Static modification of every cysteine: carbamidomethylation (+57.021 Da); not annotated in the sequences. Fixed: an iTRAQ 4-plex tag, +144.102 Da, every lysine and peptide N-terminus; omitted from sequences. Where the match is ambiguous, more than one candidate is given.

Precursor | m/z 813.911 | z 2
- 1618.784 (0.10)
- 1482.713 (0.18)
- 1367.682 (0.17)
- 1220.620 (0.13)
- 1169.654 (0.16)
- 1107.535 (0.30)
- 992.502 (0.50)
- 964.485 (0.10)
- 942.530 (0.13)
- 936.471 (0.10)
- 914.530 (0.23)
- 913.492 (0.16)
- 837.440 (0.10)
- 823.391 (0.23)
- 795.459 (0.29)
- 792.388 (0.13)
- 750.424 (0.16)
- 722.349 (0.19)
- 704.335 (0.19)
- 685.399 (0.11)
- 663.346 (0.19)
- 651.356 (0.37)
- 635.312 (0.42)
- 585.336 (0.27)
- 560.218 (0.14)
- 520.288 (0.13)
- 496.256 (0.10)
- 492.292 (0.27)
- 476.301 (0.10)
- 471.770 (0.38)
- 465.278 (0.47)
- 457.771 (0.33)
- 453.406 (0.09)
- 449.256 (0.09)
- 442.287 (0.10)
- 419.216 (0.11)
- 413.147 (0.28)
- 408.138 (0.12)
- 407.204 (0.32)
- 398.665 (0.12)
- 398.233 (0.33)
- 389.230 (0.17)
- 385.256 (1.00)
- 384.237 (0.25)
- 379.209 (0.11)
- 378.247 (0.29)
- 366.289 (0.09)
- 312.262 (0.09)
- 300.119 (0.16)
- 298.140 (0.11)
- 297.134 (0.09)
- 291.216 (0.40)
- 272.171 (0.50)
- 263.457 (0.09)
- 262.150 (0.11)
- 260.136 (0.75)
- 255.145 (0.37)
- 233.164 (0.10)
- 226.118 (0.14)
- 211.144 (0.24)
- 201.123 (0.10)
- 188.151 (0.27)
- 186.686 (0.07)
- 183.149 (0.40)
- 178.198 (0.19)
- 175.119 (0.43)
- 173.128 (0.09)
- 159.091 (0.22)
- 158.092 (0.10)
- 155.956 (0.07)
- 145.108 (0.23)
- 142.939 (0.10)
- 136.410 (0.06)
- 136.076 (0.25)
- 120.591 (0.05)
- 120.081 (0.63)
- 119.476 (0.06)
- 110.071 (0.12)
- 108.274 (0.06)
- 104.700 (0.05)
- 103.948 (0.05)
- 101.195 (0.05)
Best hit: DFLDSLEYDIPR
Confidence: 0.99
Mods: only the fixed ones; Explained intensity: 48%; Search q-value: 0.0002; Source protein: Radial spoke head protein 9 homolog (Rsph9, Q9D9V4); Observed mass: 1625.807 Da; Cleavage: one end was not made by the enzyme
Fragment ions:
- F immonium, 120.081
- Y immonium, 136.076
- whole tag, 145.108
- y1-NH3+, 158.092
- internal SL-CO, 173.128
- y1+, 175.119
- internal IP-CO, 183.149
- internal SL, 201.123
- internal IP, 211.144
- y2-NH3+, 255.145
- b1+, 260.136
- y2+, 272.171
- a2+, 379.209
- y3+, 385.256
- b2+, 407.204
- internal EYD, 408.138
- a3+, 492.292
- b3+, 520.288
- b4+, 635.312
- y5+, 663.346
- b5-H2O+, 704.335
- b5+, 722.349
- y6+, 792.388
- y8+, 992.502
- y9+, 1107.535
- y10+, 1220.620
- y11+, 1367.682

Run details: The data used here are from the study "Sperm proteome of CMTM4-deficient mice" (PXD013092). Sample: Mus musculus. Sample conditions: material: sperm; itraq mix: Cmtm4 knockout and wild type. The proteins were cleaved with trypsin. The data come from Q Exactive.